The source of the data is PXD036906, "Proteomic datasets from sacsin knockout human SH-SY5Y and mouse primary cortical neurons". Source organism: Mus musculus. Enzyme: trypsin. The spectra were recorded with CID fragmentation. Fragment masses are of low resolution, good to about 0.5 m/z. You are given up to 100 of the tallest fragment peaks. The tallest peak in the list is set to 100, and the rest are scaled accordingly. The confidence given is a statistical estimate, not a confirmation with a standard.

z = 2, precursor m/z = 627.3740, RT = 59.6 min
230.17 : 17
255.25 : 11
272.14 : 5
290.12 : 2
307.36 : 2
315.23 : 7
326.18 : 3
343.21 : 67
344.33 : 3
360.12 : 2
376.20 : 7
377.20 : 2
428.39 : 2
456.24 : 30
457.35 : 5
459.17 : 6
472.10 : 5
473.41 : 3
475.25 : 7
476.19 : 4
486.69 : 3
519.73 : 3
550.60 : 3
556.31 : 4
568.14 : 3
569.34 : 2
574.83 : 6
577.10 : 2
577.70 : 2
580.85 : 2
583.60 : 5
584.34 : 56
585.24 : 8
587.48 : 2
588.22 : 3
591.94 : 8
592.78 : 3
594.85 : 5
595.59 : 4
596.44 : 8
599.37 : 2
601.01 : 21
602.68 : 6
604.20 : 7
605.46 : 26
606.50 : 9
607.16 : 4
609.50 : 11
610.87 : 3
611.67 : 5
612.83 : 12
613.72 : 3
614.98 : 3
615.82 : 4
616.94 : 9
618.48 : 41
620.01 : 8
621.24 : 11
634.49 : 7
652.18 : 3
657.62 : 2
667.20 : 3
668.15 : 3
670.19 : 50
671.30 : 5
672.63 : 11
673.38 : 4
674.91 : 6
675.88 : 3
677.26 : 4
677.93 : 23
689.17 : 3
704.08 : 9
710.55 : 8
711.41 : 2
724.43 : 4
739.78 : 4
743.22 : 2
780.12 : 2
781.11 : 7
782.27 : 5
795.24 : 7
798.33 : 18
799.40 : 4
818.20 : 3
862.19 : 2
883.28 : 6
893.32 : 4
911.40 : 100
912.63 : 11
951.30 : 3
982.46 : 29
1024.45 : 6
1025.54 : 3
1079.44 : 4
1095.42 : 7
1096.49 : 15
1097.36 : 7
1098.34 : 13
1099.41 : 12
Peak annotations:
* 272.14 = y2
* 315.23 = a1
* 343.21 = b1 or y3
* 456.24 = b2
* 457.35 = b2 isotope
* 472.10 = y4
* 556.31 = a3
* 584.34 = b3
* 585.24 = b3 isotope
* 618.48 = p-H2O^2+
* 670.19 = y6
* 671.30 = y6 isotope
* 798.33 = y7
* 799.40 = y7 isotope
* 911.40 = y8
* 982.46 = b7
Candidate: (tmt)-LLQPTEAPR (confidence 99%)
Mods: a TMT 6/10/11-plex tag on the N-terminus
Calculated mass: 1252.7342 Da
Matched intensity: 47%
Protein: ATPase MORC2A (Morc2a, Q69ZX6)
Species: Mus musculus
Order taken from the database: P4-T5, E6-A7, P8-R9